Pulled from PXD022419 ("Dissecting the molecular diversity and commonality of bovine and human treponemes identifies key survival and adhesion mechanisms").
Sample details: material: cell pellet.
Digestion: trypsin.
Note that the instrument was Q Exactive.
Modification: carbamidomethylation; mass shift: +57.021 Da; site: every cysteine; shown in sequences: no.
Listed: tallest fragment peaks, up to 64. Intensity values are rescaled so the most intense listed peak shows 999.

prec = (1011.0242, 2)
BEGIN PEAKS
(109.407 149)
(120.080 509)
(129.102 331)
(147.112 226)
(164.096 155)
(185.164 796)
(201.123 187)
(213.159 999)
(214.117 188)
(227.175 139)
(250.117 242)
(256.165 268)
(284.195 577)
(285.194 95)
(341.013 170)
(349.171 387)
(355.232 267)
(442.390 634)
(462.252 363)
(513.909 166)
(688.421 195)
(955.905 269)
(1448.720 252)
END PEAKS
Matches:
- VLAAAFSIDNTDDLILSDK (prob. 0.90)
Chemical formula: C89H145N21O32
Theoretical neutral mass: 2020.0365 Da
Bond coverage: 7 of 18
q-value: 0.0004
Protein match: Phosphate/phosphite/phosphonate ABC transporter, periplasmic binding protein (HMPREF9195_00024, A0AA87TFY4)
Peak assignments: immonium F 120.080, y1-H2O 129.102, y1 147.112, a2 185.164, internal SI 201.123, b2 213.159, internal AAA 214.117, internal LI 227.175, internal LAA 256.165, b3 284.195, y3 349.171, b4 355.232, y4 462.252, y6 688.421